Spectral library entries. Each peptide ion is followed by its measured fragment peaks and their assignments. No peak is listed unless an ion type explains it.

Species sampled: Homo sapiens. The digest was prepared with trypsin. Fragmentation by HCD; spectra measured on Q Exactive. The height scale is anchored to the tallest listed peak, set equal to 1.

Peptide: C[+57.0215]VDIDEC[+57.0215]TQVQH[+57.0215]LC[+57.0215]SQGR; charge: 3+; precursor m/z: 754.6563
'133.042','0.16' [a(1)]
'175.118','0.04' [y(1)]
'201.122','0.08' [internal DI-CO]
'216.096','0.03' [internal SQ]
'229.116','0.04' [internal DI]
'230.112','0.03' [internal TQ]
'232.110','1.00' [a(2)]
'232.136','0.05' [y(2)]
'245.076','0.06' [internal DE]
'260.104','0.22' [b(2)]
'344.145','0.05' [internal DID]
'357.120','0.05' [b(3)-H2O]
'360.197','0.03' [y(3)]
'375.131','0.36' [b(3)]
'390.140','0.04' [internal C[+57.0215]TQ]
'405.104','0.05' [internal DEC[+57.0215]]
'447.228','0.11' [y(4)]
'473.187','0.04' [internal DIDE]
'571.276','0.03' [y(9)++]
'590.237','0.03' [y(5)-NH3]
'607.257','0.26' [y(5)]
'626.797','0.05' [y(10)-NH3++]
'635.307','0.03' [y(10)++]
'685.829','0.06' [y(11)++]
'720.340','0.22' [y(6)]
'765.842','0.10' [y(12)++]
'821.357','0.06' [y(13)-H2O++]
'830.361','0.10' [y(13)++]
'879.369','0.04' [y(14)-NH3++]
'887.878','0.17' [y(14)++]
'914.419','0.29' [y(7)]
'944.425','0.06' [y(15)++]
'993.426','0.03' [y(16)-NH3++]
'1001.935','0.11' [y(16)++]
'1025.452','0.08' [y(8)-NH3]
'1042.479','0.22' [y(8)]
'1141.544','0.15' [y(9)]
'1269.605','0.06' [y(10)]
'1370.641','0.05' [y(11)]
Confidence in the match: 90%

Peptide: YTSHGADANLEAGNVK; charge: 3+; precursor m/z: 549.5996
'136.076','0.47' [Imm-Y]
'147.113','0.05' [y(1)]
'215.139','0.05' [internal LE-CO]
'243.109','0.11' [internal AGN]
'243.134','0.06' [internal LE]
'246.181','0.09' [y(2)]
'342.179','0.05' [internal AGNV]
'417.247','0.27' [y(4)]
'459.194','0.07' [b(9)++]
'488.284','1.00' [y(5)]
'599.316','0.12' [y(6)-H2O]
'617.327','0.77' [y(6)]
'730.406','0.10' [y(7)]
'732.302','0.22' [b(7)]
'803.331','0.20' [b(8)]
'917.376','0.78' [b(9)]
Confidence in the match: 99%